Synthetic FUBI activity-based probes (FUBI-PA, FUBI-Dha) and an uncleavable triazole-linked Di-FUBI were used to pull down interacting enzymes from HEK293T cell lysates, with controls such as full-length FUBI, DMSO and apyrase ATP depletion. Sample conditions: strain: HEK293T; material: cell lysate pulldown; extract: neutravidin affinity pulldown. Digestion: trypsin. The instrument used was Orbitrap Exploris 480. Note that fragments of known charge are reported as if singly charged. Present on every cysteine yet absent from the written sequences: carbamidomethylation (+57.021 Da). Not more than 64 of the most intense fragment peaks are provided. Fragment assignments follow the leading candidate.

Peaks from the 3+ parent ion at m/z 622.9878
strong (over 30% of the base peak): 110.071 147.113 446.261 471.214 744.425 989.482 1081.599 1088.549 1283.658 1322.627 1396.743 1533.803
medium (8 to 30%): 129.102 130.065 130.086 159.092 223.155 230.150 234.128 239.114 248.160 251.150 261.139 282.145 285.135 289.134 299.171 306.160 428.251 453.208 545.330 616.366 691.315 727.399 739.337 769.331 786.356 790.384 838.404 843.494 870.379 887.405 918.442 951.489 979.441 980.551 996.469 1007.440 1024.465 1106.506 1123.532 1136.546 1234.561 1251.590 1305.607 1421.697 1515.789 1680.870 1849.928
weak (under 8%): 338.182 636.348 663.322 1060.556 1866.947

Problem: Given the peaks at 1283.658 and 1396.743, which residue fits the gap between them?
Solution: The step is 113.085; leucine or isoleucine (L/I) has residue mass 113.084 and matches it.

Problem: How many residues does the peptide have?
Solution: A total of 16 residues.

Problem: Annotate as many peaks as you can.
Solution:
147.113  y1 +K
248.160  y2 +T
446.261  y4 +PT
545.330  y5 +V
616.366  y6 +A
744.425  y7 +Q
843.494  y8 +V
980.551  y9 +H
1081.599  y10 +T
1283.658  y12 +SD
1396.743  y13 +I
1533.803  y14 +H
1680.870  y15 +F
471.214  b3 +WFH
786.356  b6 +ISD
887.405  b7 +T
1024.465  b8 +H
1123.532  b9 +V
1251.590  b10 +Q
1322.627  b11 +A
1421.697  b12 +V
129.102  y1-H2O
130.086  y1-NH3
230.150  y2-H2O
428.251  y4-H2O
727.399  y7-NH3
1515.789  y14-H2O
453.208  b3-H2O
1234.561  b10-NH3
1305.607  b11-NH3
306.160  a2
996.469  a8
1866.947  precursor
223.155  int. HI-CO
239.114  int. TH
251.150  int. HI
285.135  int. FH
299.171  int. VQA
338.182  int. HIS
110.071  imm. H
159.092  imm. W

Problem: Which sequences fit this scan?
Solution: WFHISDTHVQAVPTTK
Confidence: 0.99

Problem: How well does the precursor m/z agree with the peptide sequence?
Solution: -0.5 ppm, based on a calculated m/z of 622.9881.

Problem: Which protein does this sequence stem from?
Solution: Ubiquitin carboxyl-terminal hydrolase 16 (USP16, Q9Y5T5), residues 793 to 808.

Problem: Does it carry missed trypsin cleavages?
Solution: Zero missed sites.